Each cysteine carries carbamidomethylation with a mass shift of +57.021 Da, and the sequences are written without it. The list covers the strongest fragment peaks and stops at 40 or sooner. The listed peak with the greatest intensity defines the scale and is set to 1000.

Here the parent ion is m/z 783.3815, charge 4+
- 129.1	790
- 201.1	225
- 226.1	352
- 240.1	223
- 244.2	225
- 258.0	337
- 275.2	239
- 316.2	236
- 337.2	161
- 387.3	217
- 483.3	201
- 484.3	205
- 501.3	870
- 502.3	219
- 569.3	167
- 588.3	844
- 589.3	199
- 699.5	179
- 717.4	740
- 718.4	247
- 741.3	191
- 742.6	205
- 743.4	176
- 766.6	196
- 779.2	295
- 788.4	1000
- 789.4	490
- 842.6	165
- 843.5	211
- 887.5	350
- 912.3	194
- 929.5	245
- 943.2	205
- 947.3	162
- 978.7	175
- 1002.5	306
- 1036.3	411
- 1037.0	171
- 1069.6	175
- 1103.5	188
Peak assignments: 275.2 (y2); 588.3 (y5); 717.4 (y6); 788.4 (y7); 887.5 (y8); 1002.5 (y9); 1103.5 (y10); 943.2 (y17^2+); 978.7 (y18^2+); 1036.3 (y19^2+); 244.2 (b2); 129.1 (y1-H2O); 387.3 (y3-NH3); 699.5 (y6-H2O); 226.1 (b2-H2O); 741.3 (b6-H2O); 929.5 (b8-H2O); 483.3 (b4-H2O or y4-H2O); 484.3 (b4-NH3 or y4-NH3); 501.3 (y4 or b4); 589.3 (y5 M+1); 718.4 (y6 M+1); 789.4 (y7 M+1)
Match: ENKEEETSIDAAEKPKEVTDVAESPEQK
ID confidence: high, 99%
Other contenders: none
Elemental formula: C130H212N34O55; Cleavages seen: 11 of 27; Residues whose order the peaks leave open: E1-N2, K3-I9, A12-V18, S24-E26, Q27-K28

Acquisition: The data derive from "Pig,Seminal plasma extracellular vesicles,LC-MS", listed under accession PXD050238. The specimen is from Sus scrofa domesticus. Proteomics of seminal plasma extracellular vesicles from boars with extremely high or low sperm motility, to find protein biomarkers related to sperm motility. Twelve boars were studied, six per motility group. Sample conditions: strain: Yorkshire; material: seminal plasma extracellular vesicles; extract: ultracentrifugation-isolated vesicles, urea lysis, FASP trypsin digest. The proteins were cleaved with trypsin. Spectra were recorded on Orbitrap Fusion using HCD fragmentation. The fragment scans are low resolution (about ±0.5 m/z).